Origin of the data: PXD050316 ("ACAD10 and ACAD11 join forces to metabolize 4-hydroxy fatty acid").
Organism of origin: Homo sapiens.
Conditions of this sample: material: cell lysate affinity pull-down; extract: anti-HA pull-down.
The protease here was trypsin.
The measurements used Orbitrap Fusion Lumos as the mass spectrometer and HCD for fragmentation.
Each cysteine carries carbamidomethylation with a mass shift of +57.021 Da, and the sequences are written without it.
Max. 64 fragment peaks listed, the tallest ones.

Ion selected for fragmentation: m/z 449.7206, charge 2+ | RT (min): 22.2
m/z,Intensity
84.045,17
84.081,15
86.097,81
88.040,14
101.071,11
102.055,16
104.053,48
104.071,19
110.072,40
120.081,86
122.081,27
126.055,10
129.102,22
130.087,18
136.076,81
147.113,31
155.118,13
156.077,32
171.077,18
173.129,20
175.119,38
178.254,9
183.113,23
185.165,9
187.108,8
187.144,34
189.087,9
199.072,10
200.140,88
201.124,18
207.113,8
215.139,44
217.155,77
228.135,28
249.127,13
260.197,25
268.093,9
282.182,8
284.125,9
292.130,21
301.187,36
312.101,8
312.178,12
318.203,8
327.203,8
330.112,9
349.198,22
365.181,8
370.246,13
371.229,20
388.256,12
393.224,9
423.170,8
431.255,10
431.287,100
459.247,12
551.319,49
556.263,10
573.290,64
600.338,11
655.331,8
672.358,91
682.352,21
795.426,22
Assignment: ESMYQIK
Estimated confidence: 90%
PTMs: none | Bonds covered: 4 of 6 | Protein: Keratin, type II cytoskeletal 8 (KRT8, P05787) | Order taken from the database: E1-M3
Labelled peaks: [(147.113, "y1+"), (260.197, "y2+"), (388.256, "y3+"), (551.319, "y4+"), (129.102, "y1-H2O+"), (130.087, "y1-NH3+"), (370.246, "y3-H2O+"), (371.229, "y3-NH3+"), (199.072, "b2-H2O+"), (330.112, "b3-H2O+"), (102.055, "a1+"), (189.087, "a2+"), (423.170, "internal MYQ"), (84.045, "immonium E-H2O"), (84.081, "immonium K-NH3"), (86.097, "immonium L/I"), (101.071, "immonium Q"), (104.053, "immonium M"), (136.076, "immonium Y")]